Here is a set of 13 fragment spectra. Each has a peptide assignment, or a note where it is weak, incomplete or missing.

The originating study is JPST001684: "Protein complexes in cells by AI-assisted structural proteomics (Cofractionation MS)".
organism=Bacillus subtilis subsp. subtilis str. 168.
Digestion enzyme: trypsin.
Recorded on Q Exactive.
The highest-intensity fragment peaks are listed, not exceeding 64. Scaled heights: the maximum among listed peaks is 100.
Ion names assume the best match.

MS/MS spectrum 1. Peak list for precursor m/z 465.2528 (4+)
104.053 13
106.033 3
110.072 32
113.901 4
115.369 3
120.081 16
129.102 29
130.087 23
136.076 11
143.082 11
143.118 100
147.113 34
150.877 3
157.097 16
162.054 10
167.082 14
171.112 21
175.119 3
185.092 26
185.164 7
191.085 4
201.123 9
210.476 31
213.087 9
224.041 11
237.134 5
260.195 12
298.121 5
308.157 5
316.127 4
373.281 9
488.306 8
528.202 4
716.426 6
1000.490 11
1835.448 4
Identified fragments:
y1 +K 147.11
y2 +L 260.20
y3 +L 373.28
y4 +D 488.31
b2 +AV 171.11
y1-H2O 129.10
y1-NH3 130.09
a2 143.12
PS-CO internal 157.10
PS-H2O internal 167.08
PS internal 185.09
SL internal 201.12
PD internal 213.09
VH internal 237.13
immonium M 104.05
immonium H 110.07
Best match: AVPSMPDVHHVSLDLLK
P(correct): 90%
Formula: C83H136N22O24S | Matched intensity: 70% | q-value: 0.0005 | Source protein: Delta-aminolevulinic acid dehydratase (hemB, P30950)

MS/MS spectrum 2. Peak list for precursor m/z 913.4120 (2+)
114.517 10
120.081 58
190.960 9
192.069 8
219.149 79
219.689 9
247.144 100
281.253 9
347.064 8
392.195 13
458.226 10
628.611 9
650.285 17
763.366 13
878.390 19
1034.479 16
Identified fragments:
y3 +C[+71.0371]AK 392.20
y5 +EE 650.29
y6 +I 763.37
y7 +D 878.39
y9 +GV 1034.48
b2 +VF 247.14
a2 219.15
immonium F 120.08
Best match: VFIDSDDGVDIEEC[+71.0371]AK
P(correct): 90%
Source protein: Ribosome maturation factor RimP (rimP, P32726)

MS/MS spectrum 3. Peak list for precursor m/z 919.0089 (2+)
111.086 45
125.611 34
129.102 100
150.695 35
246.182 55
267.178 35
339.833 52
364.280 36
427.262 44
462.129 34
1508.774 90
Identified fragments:
y2 +VK 246.18
y14 1508.77
y1-H2O 129.10
Best match: KTVPTAFEFTDIAGIVK
P(correct): 60%

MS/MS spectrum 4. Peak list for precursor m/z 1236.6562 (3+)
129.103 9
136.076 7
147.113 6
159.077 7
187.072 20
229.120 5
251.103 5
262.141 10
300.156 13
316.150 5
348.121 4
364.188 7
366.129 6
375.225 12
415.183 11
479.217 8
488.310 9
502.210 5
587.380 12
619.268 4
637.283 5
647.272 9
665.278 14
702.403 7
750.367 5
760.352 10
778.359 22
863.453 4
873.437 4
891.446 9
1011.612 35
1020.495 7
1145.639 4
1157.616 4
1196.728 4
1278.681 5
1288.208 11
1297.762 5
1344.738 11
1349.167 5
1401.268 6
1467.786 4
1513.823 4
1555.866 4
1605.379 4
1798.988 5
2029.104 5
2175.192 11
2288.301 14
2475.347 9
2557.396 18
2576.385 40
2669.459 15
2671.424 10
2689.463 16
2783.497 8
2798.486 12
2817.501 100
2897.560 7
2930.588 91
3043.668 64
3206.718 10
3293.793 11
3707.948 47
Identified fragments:
y1 +K 147.11
y2 +D 262.14
y3 +L 375.23
y4 +I 488.31
y5 +V 587.38
y6 +D 702.40
y9 +PLV 1011.61
y11 +GK 1196.73
y12 +T 1297.76
y14 +EE 1555.87
y16 +KD 1798.99
y19 +FTK 2175.19
y20 +I 2288.30
y23²⁺ +TAD 1288.21
y24²⁺ +I 1344.74
y25 +E 2817.50
y26 +I 2930.59
y27 +L 3043.67
y28 +Y 3206.72
y29 +S 3293.79
b2 +GE 187.07
b3 +L 300.16
b4 +D 415.18
b5 +S 502.21
b6 +Y 665.28
b7 +L 778.36
b8 +I 891.45
b9 +E 1020.50
b24²⁺ 1349.17
y1-H2O 129.10
y23-H2O 2557.40
y24-NH3 2671.42
y27-NH3²⁺ 1513.82
b6-H2O 647.27
b7-H2O 760.35
b8-H2O 873.44
a2 159.08
a6 637.28
a7 750.37
a8 863.45
parent 3707.95
LD internal 229.12
SY internal 251.10
LDS internal 316.15
DSY-H2O internal 348.12
SYL internal 364.19
DSY internal 366.13
LDSY internal 479.22
immonium Y 136.08
Best match: GELDSYLIEITADIFTKKDEETGKPLVDVILDK
P(correct): 99%
Formula: C167H271N37O57 | Matched intensity: 83% | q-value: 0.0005 | Source protein: 6-phosphogluconate dehydrogenase, NADP(+)-dependent, decarboxylating (gndA, P80859)

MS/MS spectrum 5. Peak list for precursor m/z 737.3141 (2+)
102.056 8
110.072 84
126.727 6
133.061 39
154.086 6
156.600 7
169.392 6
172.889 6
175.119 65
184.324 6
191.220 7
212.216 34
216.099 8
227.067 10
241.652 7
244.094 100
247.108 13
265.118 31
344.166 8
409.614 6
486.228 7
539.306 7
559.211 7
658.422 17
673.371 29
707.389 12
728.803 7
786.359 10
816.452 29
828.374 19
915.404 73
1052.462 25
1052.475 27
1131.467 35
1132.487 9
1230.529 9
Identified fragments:
y1 +R 175.12
y4 +NLH 539.31
y6 +C[+71.0371]D 828.37
y7 +S 915.40
y8 +H 1052.48
b4 559.21
a1 102.06
a2 265.12
parent-NH3²⁺ 728.80
immonium H 110.07
Best match: EYEHSC[+71.0371]DNLHR
P(correct): 90%
Source protein: UPF0111 protein YkaA (ykaA, O34454)

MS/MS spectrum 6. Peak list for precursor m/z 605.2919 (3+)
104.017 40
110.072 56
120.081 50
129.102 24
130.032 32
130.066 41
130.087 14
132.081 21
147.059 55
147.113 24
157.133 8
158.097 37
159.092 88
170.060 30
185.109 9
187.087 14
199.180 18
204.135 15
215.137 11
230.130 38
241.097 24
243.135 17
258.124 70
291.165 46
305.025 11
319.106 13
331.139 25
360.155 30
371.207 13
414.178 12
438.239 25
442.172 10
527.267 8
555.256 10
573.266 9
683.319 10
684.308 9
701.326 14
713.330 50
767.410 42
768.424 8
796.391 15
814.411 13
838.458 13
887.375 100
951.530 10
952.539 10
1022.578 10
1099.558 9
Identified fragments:
y1 +K 147.11
y2 +G 204.14
y3 +S 291.17
y4 +F 438.24
y7 +GSM 713.33
y8 +C[+71.0371] 887.38
b6 701.33
b7 +L 814.41
y1-H2O 129.10
y1-NH3 130.09
b4-NH3 442.17
b5-NH3 555.26
b6-H2O 683.32
C[+71.0371]GS internal 319.11
SGW internal 331.14
immonium F 120.08
immonium W 159.09
Best match: QSGWLELIC[+71.0371]GSMFSGK
P(correct): 90%
Source protein: Thymidine kinase (tdk, Q03221)

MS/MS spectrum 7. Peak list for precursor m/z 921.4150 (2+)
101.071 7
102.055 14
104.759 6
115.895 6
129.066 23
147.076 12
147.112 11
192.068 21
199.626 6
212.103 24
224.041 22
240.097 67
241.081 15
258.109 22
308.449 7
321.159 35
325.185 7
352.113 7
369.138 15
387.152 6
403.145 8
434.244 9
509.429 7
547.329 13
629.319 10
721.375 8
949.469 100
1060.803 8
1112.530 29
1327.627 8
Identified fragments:
y1 +K 147.11
y2 +C[+71.0371] 321.16
y3 +L 434.24
y4 +L 547.33
y5 +C[+71.0371] 721.38
y7 +PM 949.47
y8 +Y 1112.53
y10 +TN 1327.63
b2 +EQ 258.11
b3 +E 387.15
b2-H2O 240.10
b2-NH3 241.08
b3-H2O 369.14
a1 102.06
PMC[+71.0371] internal 403.15
PMC[+71.0371]LL internal 629.32
immonium Q 101.07
Best match: EQEQTNYPMC[+71.0371]LLC[+71.0371]K
P(correct): 90%
Source protein: Galactose-1-phosphate uridylyltransferase (galT, P39575)

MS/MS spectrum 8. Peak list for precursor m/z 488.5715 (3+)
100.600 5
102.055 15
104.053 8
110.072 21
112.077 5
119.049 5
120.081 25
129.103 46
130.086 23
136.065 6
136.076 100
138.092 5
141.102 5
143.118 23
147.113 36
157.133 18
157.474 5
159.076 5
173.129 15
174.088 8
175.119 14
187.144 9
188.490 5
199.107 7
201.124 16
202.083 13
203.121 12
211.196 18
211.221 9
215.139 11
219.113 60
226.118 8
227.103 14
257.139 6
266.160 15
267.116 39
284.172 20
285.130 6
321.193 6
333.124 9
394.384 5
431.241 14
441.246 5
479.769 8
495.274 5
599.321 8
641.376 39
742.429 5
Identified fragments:
y1 +K 147.11
y2 +H 284.17
y3 +F 431.24
y5 +PL 641.38
y5²⁺ 321.19
y6 +T 742.43
y1-H2O 129.10
y1-NH3 130.09
y2-H2O 266.16
a2 267.12
NS-CO internal 174.09
TP internal 199.11
NS internal 202.08
PE internal 227.10
MNS internal 333.12
PLFH internal 495.27
immonium E 102.06
immonium M 104.05
immonium H 110.07
immonium F 120.08
immonium Y 136.08
Best match: YMNSPETPLFHK
P(correct): 90%
Formula: C67H98N16O19S | Matched intensity: 61% | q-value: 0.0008 | Source protein: DNA primase (dnaG, P05096)

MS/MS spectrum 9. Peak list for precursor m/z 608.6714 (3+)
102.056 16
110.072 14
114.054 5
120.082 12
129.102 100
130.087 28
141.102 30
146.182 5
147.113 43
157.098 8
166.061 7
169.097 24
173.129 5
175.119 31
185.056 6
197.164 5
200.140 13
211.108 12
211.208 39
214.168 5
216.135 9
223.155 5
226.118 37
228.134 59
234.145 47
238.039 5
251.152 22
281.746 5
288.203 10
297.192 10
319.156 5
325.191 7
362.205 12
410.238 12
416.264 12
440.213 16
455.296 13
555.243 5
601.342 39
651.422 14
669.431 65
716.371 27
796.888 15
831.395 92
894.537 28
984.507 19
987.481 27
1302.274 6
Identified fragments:
y1 +R 175.12
y2 +L 288.20
y3 +Q 416.26
y5 +GQ 601.34
y6 +D 716.37
y7 +D 831.40
y9 +GV 987.48
b4 455.30
b6 +TI 669.43
b9 +PAG 894.54
b6-H2O 651.42
PAG internal 226.12
AGV internal 228.13
PAGVD internal 440.21
PAGVDD internal 555.24
Best match: KINVTIPAGVDDGQQLR
P(correct): 99%
Formula: C78H134N24O26 | Matched intensity: 46% | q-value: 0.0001 | Source protein: Chaperone protein DnaJ (dnaJ, P17631)

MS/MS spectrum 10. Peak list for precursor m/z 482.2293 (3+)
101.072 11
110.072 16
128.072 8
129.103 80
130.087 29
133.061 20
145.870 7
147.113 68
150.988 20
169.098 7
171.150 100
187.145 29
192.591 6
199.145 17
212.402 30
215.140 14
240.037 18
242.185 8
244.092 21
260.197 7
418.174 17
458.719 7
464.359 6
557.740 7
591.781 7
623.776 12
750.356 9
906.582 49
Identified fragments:
y1 +K 147.11
y2 +L 260.20
y7²⁺ 458.72
y10²⁺ +DQS 623.78
b2 +VV 199.15
y1-H2O 129.10
y1-NH3 130.09
y2-H2O 242.19
y9-NH3²⁺ 557.74
a2 171.15
DQ internal 244.09
immonium Q 101.07
immonium H 110.07
Best match: VVDQSNHEEM(ox)LK
P(correct): 90%
Formula: C59H97N17O23S | Matched intensity: 61% | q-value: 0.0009 | Source protein: Stress response protein SCP2 (yceC, P81100)

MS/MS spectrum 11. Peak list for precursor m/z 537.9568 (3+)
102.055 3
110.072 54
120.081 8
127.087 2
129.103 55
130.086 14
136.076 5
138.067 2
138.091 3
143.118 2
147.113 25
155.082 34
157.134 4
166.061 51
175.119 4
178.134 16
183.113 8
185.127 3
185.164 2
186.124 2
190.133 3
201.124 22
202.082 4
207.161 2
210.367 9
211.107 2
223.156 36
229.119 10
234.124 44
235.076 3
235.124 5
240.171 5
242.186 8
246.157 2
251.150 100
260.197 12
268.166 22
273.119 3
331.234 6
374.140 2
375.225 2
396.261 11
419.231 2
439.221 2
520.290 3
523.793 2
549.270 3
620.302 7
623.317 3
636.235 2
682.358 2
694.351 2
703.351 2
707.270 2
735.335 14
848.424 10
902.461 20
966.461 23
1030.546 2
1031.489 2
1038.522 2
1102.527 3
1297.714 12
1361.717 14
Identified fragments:
y1 +K 147.11
y2 +L 260.20
y3 +A 331.23
y8 966.46
y12 1361.72
b2 +LH 251.15
y1-H2O 129.10
y1-NH3 130.09
y2-H2O 242.19
y8-CH4SO 902.46
y12-CH4SO 1297.71
a2 223.16
PGL internal 268.17
PEM(ox) internal 374.14
PGLK internal 396.26
PEM(ox)FD internal 636.24
PEM(ox)FDA internal 707.27
immonium E 102.06
immonium H 110.07
immonium F 120.08
Best match: LHPGLKPEM(ox)FDALK
P(correct): 90%
Formula: C74H118N18O20S | Matched intensity: 58% | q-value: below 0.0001 | Source protein: L-asparaginase 1 (ansA, P26900)

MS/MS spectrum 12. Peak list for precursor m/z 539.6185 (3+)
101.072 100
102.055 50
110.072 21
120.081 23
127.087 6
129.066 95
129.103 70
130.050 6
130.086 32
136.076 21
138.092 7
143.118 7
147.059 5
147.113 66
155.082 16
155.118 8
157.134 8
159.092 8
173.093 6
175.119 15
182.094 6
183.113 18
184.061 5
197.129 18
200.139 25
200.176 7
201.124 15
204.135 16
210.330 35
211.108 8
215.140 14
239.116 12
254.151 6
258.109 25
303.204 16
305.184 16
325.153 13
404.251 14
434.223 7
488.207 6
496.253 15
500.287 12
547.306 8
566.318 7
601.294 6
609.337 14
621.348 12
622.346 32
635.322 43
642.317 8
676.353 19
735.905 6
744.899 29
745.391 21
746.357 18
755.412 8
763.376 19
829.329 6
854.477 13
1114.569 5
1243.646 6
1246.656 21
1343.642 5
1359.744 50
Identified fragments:
y1 +K 147.11
y3 +GV 303.20
y4 +T 404.25
y6 +GC[+71.0371] 635.32
y7 +Q 763.38
y10²⁺ +RLV 566.32
y11 +D 1246.66
y12 +I 1359.74
y13²⁺ +E 744.90
b2 +GA 129.07
b3 +E 258.11
b6 +IDR 642.32
b7 +L 755.41
b8 +V 854.48
y1-H2O 129.10
y1-NH3 130.09
y7-NH3 746.36
a2 101.07
immonium E 102.06
Best match: GAEIDRLVQGC[+71.0371]TGVK
P(correct): 90%
Source protein: DNA polymerase III PolC-type (polC, P13267)

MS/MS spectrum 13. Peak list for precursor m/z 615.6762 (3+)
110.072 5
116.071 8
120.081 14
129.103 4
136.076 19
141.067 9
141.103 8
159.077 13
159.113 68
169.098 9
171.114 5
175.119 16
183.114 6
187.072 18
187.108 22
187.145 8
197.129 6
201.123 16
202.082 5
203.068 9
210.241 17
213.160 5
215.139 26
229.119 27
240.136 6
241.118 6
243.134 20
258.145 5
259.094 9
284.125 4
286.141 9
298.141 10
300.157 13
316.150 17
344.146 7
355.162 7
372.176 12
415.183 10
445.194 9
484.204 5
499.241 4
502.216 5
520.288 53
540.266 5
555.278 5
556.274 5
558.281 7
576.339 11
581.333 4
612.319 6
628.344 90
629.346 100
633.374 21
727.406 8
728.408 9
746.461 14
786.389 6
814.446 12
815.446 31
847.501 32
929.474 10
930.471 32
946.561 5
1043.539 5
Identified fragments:
y1 +R 175.12
y4 +PTF 520.29
y5 +L 633.37
y6 +I 746.46
y7 +T 847.50
y8 +V 946.56
b2 +EL 243.13
b6-H2O 581.33
a2 215.14
LGS-H2O internal 240.14
LGS internal 258.15
immonium F 120.08
Best match: ELLGSVGDQVTILPTFR
P(correct): 45%
Not ruled out: ELIGSVGDQVTILPTFR 45%
Mass alone cannot separate the I and L versions.